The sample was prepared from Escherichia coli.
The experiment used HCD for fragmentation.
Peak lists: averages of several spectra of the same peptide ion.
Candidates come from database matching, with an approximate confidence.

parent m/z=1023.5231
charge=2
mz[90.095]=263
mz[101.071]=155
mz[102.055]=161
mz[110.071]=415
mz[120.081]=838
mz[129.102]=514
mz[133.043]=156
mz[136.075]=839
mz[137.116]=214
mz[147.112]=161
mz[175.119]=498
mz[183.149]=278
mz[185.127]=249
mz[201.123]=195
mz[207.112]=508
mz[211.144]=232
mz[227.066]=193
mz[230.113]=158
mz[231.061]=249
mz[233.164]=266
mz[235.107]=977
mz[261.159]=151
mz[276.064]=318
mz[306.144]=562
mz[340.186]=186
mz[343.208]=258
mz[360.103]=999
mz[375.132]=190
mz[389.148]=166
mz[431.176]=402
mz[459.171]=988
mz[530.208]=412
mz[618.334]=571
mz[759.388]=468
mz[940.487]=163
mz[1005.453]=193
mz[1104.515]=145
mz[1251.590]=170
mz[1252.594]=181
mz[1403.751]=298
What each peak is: 102.055 -> a1 | 120.081 -> F immonium | 129.102 -> y1-H2O | 147.112 -> y1 | 227.066 -> b2-H2O | 340.186 -> internal PLE | 360.103 -> b3 | 431.176 -> a4 | 459.171 -> b4 | 530.208 -> b5 | 1403.751 -> y13
Candidates:
1. [Acetyl]-SDDVALPLEFTDAAANKVK (90%)
PTMs: acetylation on the N-terminus; Molecular formula: C90H144N22O32; Share of listed intensity explained: 36%; Bonds covered: 5 of 18; From protein: Iron-sulfur cluster insertion protein ErpA (erpA, P0ACC3)